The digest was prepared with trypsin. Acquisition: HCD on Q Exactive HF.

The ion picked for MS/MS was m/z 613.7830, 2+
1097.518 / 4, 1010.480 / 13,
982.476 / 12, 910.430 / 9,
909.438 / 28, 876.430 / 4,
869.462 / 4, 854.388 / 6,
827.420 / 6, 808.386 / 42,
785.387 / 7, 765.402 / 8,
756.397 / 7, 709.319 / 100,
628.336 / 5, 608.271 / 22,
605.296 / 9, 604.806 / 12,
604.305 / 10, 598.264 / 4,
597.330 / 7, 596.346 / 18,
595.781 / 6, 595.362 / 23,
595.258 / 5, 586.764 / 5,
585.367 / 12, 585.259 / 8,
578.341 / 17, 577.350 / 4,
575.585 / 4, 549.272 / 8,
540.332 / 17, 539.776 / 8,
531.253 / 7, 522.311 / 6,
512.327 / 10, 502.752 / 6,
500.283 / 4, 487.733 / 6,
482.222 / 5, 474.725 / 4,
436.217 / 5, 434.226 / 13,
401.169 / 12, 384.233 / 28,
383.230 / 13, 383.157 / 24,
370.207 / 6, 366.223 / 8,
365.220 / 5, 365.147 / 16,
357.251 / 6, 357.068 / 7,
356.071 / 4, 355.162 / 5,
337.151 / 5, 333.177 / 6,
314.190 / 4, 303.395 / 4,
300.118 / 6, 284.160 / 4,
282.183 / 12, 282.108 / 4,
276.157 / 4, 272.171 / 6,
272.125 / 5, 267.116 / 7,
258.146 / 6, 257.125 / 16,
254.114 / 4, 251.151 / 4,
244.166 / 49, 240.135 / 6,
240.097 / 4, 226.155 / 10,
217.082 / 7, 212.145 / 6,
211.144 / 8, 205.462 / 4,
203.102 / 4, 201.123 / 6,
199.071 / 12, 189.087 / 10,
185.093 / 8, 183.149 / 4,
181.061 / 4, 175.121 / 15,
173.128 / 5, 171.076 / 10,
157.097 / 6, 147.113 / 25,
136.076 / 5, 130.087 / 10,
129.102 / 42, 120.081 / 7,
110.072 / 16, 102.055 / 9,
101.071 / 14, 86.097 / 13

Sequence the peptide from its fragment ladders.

The precursor has m/z 613.7830 and charge 2+, which gives a neutral mass of 1225.551 Da.

y-ion ladder, read starting at the C-terminus, from H2O plus a proton (19.018):
y1 147.113: +128.095 = K
y2 276.157: +129.044 = E
y3 333.177: +57.020 = G
y4 434.226: +101.049 = T
y5 608.271: +174.045 = C(+71.04)
y6 709.319: +101.048 = T
y7 808.386: +99.067 = V
y8 909.438: +101.052 = T
y9 1010.480: +101.042 = T
y10 1097.518: +87.038 = S
MH+ - last y ion: 129.04 = E

The match is the peptide ESTTVTC(+71.04)TGEK. Its calculated mass is 1225.550 Da.

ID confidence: 0.99
Matched peaks: 102.055 is a1 | 129.102 is y1-H2O | 130.087 is y1-NH3 | 147.113 is y1 | 189.087 is a2 | 199.071 is b2-H2O | 217.082 is b2 | 258.146 is y2-H2O | 276.157 is y2 | 300.118 is b3-H2O | 333.177 is y3 | 355.162 is y6++ | 401.169 is b4-H2O | 434.226 is y4 | 608.271 is y5 | 709.319 is y6 | 808.386 is y7 | 909.438 is y8 | 1010.480 is y9 | 1097.518 is y10